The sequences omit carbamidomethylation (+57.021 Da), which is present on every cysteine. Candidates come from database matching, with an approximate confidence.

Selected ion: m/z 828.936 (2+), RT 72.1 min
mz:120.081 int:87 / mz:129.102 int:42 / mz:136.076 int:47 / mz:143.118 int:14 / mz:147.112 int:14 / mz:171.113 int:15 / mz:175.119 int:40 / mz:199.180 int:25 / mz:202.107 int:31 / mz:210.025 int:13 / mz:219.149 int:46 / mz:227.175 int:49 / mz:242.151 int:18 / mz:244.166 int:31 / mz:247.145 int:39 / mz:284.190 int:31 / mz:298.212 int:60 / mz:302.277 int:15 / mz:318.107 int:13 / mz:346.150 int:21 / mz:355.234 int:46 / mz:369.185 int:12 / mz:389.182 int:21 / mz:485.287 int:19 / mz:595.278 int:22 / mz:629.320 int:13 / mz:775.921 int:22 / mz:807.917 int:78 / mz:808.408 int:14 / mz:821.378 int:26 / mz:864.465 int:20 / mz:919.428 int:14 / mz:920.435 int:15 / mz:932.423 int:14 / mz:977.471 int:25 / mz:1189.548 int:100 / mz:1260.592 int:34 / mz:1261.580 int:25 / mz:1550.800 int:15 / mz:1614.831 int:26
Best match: ILAVAPDGVASPFEDR, probability 0.99
Calculated monoisotopic mass: 1655.8519 Da
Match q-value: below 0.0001
Protein's organism: Ectocarpus siliculosus
Fragment assignments: [(120.081, "F immonium"), (175.119, "y1"), (199.180, "a2"), (227.175, "b2"), (242.151, "AVA internal"), (298.212, "b3"), (355.234, "LAVA internal"), (595.278, "y11 2+"), (821.378, "y7"), (977.471, "y9"), (1189.548, "y11"), (1260.592, "y12")]

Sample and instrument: The biological source of the sample is Ectocarpus siliculosus. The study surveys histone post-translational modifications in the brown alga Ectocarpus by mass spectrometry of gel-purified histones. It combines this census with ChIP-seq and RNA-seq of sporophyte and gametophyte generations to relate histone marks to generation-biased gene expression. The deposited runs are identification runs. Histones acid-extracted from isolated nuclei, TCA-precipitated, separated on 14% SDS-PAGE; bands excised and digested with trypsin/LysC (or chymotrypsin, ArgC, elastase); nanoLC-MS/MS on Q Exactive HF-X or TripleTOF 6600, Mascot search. Sample conditions: strain: Ec32; material: histones from isolated nuclei; extract: acid-extracted histones, SDS-PAGE gel band, protease digest. Enzyme: trypsin. The instrument was Q Exactive HF-X, and the fragmentation method was HCD.